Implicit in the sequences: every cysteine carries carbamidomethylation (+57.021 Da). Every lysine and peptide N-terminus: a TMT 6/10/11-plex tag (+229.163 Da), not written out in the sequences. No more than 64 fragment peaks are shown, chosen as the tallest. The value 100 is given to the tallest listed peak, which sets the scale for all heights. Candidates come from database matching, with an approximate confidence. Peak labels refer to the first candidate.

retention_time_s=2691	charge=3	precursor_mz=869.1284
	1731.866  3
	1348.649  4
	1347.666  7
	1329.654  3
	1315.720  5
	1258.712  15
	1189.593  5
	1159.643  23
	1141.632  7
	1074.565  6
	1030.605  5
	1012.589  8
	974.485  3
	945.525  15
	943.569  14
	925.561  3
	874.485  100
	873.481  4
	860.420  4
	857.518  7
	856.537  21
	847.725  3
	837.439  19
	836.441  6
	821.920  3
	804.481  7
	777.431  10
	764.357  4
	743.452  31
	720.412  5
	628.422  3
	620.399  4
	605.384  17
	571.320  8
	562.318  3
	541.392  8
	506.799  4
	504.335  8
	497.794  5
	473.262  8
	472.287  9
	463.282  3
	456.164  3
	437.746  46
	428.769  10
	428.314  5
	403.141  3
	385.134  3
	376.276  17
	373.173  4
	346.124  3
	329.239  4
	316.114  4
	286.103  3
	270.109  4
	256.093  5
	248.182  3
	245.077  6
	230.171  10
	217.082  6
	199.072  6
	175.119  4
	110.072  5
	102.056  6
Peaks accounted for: y1 (376.28), y2 (504.34), y3 (605.38), y4 (720.41), y5 (777.43), y6 (874.49), y6²⁺ (437.75), y7 (945.53), y7²⁺ (473.26), y8 (1074.57), y9 (1189.59), y11 (1347.67), b1 (329.24), b3 (541.39), b4 (628.42), b5 (743.45), b6 (856.54), b7 (943.57), b8 (1030.61), b9 (1159.64), b10 (1258.71), y11-H2O (1329.65), b7-H2O (925.56), b8-H2O (1012.59), b9-H2O (1141.63), int SE-H2O (199.07), int SE (217.08), int DE (245.08), int PGD (270.11), int DEA (316.11), int TDE (346.12), int SEVG (373.17), imm. E (102.06), intact tag (230.17)
Best hit: VVISDISSEVGTDEAPGDTQK
ID confidence: very high
Lower-ranked matches: none close
Theoretical neutral mass: 2604.3536 Da
Precursor error: +3.7 ppm
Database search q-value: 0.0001
Protein match: non-specific serine/threonine protein kinase (Slk, A6JHQ8)
Location: 538-558
Observed mass: 2604.363 Da
Order not shown by the fragments: V2-I3, G11-T12

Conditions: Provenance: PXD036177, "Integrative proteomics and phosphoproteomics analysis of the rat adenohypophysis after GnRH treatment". Source species: Rattus norvegicus. Conditions of this sample: material: adenohypophysis; multiplexed conditions: negative control and GnRH (gonadorelin) treated. Proteins were subjected to digestion with trypsin. The instrument was Q Exactive HF, and the fragmentation method was HCD.